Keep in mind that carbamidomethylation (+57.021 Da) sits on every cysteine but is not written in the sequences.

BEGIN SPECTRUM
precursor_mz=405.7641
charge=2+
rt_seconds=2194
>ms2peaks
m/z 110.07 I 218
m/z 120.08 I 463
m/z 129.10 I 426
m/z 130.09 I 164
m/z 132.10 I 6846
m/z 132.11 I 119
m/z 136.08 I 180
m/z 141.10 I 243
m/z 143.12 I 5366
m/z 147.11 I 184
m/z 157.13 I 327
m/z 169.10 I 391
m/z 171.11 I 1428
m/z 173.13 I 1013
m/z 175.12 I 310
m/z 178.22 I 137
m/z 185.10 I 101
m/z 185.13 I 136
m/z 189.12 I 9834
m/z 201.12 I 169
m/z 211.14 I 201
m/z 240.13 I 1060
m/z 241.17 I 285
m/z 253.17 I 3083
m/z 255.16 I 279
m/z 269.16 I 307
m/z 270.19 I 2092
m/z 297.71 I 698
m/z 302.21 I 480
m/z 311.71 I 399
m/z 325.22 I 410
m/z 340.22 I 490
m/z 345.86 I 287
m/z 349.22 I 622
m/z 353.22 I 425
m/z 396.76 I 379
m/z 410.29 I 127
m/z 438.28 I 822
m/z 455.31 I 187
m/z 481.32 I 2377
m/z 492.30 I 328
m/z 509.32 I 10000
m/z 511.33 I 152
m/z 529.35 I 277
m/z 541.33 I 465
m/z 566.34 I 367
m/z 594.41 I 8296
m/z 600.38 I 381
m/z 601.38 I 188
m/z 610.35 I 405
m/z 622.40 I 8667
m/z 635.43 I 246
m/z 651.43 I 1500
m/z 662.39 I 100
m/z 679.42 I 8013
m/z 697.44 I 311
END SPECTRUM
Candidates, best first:
- LRPAALGL, high, 99%
Modifications: none; Mass error: +1.6 ppm; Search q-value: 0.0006; Order not fixed by the main ion series: P3-A4
Assigned peaks: 132.10 y1, 141.10 internal PA-CO, 157.13 internal AL-CO, 169.10 internal PA, 171.11 y2-H2O, 185.13 internal AL, 189.12 y2, 240.13 internal PAA, 253.17 b2-NH3, 255.16 b5 2+, 270.19 b2, 302.21 y3, 311.71 b6 2+, 340.22 b7 2+, 349.22 y7 2+, 353.22 internal PAAL, 396.76 precursor-H2O 2+, 410.29 a4, 438.28 b4, 481.32 a5, 492.30 b5-NH3, 509.32 b5, 541.33 y6, 594.41 a6, 622.40 b6, 651.43 a7, 662.39 b7-NH3, 679.42 b7, 697.44 y7

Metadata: Recorded for this sample: run type: standard; material: synthetic tryptic peptide pool. Precursors were fragmented using HCD; instrument: Orbitrap Fusion ETD. Sample: chemically synthesised peptides.